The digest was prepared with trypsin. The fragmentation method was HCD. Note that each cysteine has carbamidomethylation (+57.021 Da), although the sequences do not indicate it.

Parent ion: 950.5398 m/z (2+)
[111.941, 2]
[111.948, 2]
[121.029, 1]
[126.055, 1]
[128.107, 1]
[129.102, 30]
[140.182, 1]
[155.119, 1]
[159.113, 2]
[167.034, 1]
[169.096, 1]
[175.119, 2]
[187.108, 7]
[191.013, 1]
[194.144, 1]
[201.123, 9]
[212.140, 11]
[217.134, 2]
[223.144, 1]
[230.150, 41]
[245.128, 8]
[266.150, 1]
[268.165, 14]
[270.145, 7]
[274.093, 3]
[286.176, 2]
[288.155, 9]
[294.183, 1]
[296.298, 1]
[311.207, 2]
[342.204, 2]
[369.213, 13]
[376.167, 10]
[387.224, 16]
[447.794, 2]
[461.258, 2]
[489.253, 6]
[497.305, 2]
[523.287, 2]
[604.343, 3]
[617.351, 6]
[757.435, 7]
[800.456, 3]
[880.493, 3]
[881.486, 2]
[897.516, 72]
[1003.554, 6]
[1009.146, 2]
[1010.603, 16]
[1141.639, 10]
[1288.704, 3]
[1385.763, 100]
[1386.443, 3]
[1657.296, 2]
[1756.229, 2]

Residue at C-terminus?
R = arginine.

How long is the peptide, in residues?
18 residues long.

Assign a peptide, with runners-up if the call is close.
VSVTKPFMLPPVAASSLR [near certain]

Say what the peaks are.
- 175.119: y1
- 604.343: y6
- 800.456: y8
- 897.516: y9
- 1010.603: y10
- 1141.639: y11
- 1288.704: y12
- 1385.763: y13
- 757.435: y14++
- 187.108: b2
- 286.176: b3
- 387.224: b4
- 1003.554: b9
- 880.493: y9-NH3
- 169.096: b2-H2O
- 268.165: b3-H2O
- 369.213: b4-H2O
- 497.305: b5-H2O
- 159.113: a2
- 201.123: internal VT
- 212.140: internal TK-H2O
- 217.134: internal PF-CO
- 230.150: internal TK
- 245.128: internal PF
- 270.145: internal SVT-H2O
- 288.155: internal SVT
- 294.183: internal PPV
- 376.167: internal PFM
- 489.253: internal PFML
- 523.287: internal PPVAAS